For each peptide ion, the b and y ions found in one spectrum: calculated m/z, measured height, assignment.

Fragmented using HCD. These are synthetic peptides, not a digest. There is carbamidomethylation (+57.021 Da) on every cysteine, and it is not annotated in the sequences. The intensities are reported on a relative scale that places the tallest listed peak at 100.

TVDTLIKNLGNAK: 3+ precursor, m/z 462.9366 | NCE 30
147.113[9%] <y1>
201.123[25%] <b2>
218.150[4%] <y2>
316.150[3%] <b3>
372.722[8%] <y7(2+)>
389.214[10%] <y4>
429.264[10%] <y8(2+)>
443.256[5%] <b8(2+)>
485.806[10%] <y9(2+)>
502.298[7%] <y5>
536.330[22%] <y10(2+)>
585.330[24%] <b11(2+)>
593.843[100%] <y11(2+)>
616.341[24%] <y6>
643.366[20%] <b6>
744.436[37%] <y7>
857.520[19%] <y8>
970.604[4%] <y9>

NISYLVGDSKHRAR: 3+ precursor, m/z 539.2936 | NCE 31
175.119[2%] <y1>
228.134[10%] <b2>
315.166[2%] <b3>
377.725[10%] <y6(2+)>
463.749[6%] <y8(2+)>
513.284[13%] <y9(2+)>
569.826[13%] <y10(2+)>
651.357[17%] <y11(2+)>
685.862[4%] <b12(2+)>
694.873[100%] <y12(2+)>
751.415[2%] <y13(2+)>

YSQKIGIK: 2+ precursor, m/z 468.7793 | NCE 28
147.113[44%] <y1>
251.103[31%] <b2>
260.197[5%] <y2>
317.218[25%] <y3>
343.732[11%] <y6(2+)>
379.161[4%] <b3>
387.248[80%] <y7(2+)>
430.302[29%] <y4>
507.256[5%] <b4>
558.397[39%] <y5>
620.340[10%] <b5>
677.362[12%] <b6>
686.456[65%] <y6>
773.488[100%] <y7>
790.446[16%] <b7>

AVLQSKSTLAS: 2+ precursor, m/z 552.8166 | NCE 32
106.050[37%] <y1>
171.113[100%] <b2>
177.087[52%] <y2>
284.197[26%] <b3>
357.711[3%] <b7(2+)>
411.222[3%] <y8(2+)>
412.255[9%] <b4>
467.764[5%] <y9(2+)>
499.287[18%] <b5>
500.295[4%] <b10(2+)>
517.298[18%] <y10(2+)>
606.346[15%] <y6>
693.378[52%] <y7>
714.414[6%] <b7>
815.462[21%] <b8>
821.436[29%] <y8>
928.546[11%] <b9>
934.520[26%] <y9>

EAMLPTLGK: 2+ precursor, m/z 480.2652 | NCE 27
147.113[2%] <y1>
201.087[9%] <b2>
204.134[4%] <y2>
258.163[2%] <y5(2+)>
314.705[2%] <y6(2+)>
317.218[4%] <y3>
332.127[6%] <b3>
380.225[1%] <y7(2+)>
418.266[2%] <y4>
515.319[100%] <y5>
628.403[14%] <y6>
759.443[17%] <y7>
830.480[2%] <y8>